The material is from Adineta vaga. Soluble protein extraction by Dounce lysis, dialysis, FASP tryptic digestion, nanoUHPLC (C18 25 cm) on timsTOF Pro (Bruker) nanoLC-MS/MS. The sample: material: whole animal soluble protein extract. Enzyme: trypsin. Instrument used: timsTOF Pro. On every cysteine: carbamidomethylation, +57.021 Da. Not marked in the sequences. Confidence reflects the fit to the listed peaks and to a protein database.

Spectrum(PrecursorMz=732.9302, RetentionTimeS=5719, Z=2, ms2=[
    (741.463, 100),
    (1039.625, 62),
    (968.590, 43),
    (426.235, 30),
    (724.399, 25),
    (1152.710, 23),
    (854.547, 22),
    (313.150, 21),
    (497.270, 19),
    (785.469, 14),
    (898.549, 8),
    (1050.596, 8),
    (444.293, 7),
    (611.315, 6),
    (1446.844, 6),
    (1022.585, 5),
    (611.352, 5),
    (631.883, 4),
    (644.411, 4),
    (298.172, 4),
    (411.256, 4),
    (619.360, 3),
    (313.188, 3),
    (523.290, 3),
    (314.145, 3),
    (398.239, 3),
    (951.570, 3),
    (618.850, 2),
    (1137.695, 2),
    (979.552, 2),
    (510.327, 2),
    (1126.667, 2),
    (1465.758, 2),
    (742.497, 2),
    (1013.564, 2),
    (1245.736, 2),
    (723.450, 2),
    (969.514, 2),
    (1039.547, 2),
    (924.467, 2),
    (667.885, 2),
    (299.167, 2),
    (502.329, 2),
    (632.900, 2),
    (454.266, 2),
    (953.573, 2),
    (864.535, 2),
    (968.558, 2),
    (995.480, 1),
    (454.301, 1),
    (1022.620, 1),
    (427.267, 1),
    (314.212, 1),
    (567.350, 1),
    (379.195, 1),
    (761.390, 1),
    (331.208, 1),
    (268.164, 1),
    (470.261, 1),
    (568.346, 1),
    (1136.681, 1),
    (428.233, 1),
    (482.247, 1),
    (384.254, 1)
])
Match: [Acetyl]-AAQIANLPSLLVGR, probability 99%
Calculated monoisotopic mass: 1463.8460 Da
Matched intensity: 78%
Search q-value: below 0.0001
Precursor neutral mass: 1463.846 Da
Order not fixed by the main ion series: A1-Q3, S9-L10, V12-R14
Explained peaks:
313.150  b3
313.188  internal-AQI
331.208  y3
398.239  a4
426.235  b4
427.267  y4-NH3
444.293  y4
497.270  b5
510.327  internal-PSLLV
567.350  internal-PSLLVG
568.346  y11-NH3 2+
611.315  b6
631.883  y12-H2O 2+
644.411  y6
723.450  y7-H2O
724.399  b7
741.463  y7
854.547  y8
951.570  y9-NH3
968.590  y9
1039.625  y10
1152.710  y11